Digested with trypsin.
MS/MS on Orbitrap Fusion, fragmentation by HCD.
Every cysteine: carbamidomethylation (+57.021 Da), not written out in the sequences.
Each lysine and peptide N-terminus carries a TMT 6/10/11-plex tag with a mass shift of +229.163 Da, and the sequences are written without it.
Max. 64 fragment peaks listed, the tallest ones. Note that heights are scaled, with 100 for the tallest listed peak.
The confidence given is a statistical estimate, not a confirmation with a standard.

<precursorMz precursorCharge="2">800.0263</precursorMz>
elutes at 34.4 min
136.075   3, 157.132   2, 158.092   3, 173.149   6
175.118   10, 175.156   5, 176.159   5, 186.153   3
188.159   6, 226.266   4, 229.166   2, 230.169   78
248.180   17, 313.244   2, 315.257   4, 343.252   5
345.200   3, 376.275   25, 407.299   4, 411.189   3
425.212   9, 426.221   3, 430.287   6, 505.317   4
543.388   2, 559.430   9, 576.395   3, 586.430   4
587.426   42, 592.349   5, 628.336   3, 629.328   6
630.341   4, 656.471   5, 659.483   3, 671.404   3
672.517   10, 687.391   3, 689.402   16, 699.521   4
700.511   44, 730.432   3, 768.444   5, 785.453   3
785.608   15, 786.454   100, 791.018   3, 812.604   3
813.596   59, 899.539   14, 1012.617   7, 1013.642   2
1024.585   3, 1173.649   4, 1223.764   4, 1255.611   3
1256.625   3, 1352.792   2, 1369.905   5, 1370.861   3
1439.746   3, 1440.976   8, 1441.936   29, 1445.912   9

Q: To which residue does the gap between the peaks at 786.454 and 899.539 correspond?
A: gap=113.085; residue=leucine or isoleucine (L/I); residue mass=113.084

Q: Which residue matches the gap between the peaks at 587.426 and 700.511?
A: Subtraction gives 113.085, which matches the residue mass of leucine or isoleucine (L/I) (113.084).

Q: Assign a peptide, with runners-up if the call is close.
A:
- KLLPPSEK: very strong

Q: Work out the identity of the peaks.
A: 376.275 y1 | 505.317 y2 | 592.349 y3 | 689.402 y4 | 786.454 y5 | 899.539 y6 | 1012.617 y7 | 587.426 b1 | 700.511 b2 | 813.596 b3 | 1223.764 b7 | 768.444 y5-H2O | 559.430 a1 | 672.517 a2 | 791.018 parent-H2O++ | 411.189 int. PPSE | 230.169 whole tag

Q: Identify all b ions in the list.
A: b1, b2, b3 and b7.

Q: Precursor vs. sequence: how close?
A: Calculated m/z 800.0261 implies an error of +0.3 ppm.

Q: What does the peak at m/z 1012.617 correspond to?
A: For m/z 1012.617, the assignment is y7: the last 7 residues (LLPPSEK), charge 1+.

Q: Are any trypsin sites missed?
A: The peptide has 1, after K1.